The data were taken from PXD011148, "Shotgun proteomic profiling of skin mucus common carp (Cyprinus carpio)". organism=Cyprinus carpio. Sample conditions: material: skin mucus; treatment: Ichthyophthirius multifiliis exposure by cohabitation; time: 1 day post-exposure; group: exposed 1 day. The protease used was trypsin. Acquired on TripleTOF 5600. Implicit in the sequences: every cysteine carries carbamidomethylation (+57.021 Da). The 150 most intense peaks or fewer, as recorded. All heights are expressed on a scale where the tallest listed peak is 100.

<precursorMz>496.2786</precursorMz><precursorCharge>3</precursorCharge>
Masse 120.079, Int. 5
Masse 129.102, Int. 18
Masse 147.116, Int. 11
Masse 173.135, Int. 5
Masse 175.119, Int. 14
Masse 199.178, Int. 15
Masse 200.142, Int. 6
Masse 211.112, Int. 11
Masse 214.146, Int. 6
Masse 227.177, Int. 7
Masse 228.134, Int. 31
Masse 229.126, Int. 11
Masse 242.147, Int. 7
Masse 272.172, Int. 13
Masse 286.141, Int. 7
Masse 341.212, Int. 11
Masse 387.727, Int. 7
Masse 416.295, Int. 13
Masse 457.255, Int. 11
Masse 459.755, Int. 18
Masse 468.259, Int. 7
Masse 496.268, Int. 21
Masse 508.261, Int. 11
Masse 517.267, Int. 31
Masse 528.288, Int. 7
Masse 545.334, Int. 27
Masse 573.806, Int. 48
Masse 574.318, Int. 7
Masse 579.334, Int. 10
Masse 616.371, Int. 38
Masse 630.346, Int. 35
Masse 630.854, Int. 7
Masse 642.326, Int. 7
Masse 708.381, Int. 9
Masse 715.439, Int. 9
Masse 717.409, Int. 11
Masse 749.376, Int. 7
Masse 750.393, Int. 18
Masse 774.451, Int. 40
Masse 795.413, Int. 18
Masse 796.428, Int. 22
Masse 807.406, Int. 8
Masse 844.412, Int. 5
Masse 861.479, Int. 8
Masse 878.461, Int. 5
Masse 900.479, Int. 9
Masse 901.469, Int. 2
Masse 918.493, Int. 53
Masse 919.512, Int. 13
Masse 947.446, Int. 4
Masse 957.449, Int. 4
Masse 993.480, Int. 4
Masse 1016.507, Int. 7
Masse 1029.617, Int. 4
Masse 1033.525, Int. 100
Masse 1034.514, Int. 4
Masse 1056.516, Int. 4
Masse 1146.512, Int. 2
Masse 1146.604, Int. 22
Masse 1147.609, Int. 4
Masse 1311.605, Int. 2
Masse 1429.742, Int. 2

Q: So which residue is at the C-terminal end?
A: R, arginine.

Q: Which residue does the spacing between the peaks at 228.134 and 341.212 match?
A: Delta = 113.078; match: leucine or isoleucine (L/I) (residue mass 113.084).

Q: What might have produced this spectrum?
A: VQILDGSGTAELKR (confidence 99%)

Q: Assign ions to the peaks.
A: y1 175.12, internal IL-CO 199.18, a2 200.14, b2-NH3 211.11, internal IL 227.18, b2 228.13, internal QI 242.15, internal LDG 286.14, b3 341.21, y7++ 387.73, y3 416.30, y9++ 459.76, y10-H2O++ 508.26, y10++ 517.27, y4 545.33, y11++ 573.81, y5 616.37, y12++ 630.35, y6 717.41, y7 774.45, y8 861.48, y9-H2O 900.48, y9-NH3 901.47, y9 918.49, y10-NH3 1016.51, y10 1033.53, y11 1146.60, y11 13C 1147.61

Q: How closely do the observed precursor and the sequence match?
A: The computed m/z is 496.2790; the error is therefore -0.8 ppm.

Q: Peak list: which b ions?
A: b2 and b3.

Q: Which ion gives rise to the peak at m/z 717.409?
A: The ion y6 gives the peak at m/z 717.409; it corresponds to the last 6 residues (TAELKR), charge 1+.

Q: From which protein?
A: Uncharacterized protein (A0A8C1WKK2), residues 289 to 302 (other genes whose proteins hold it: 13).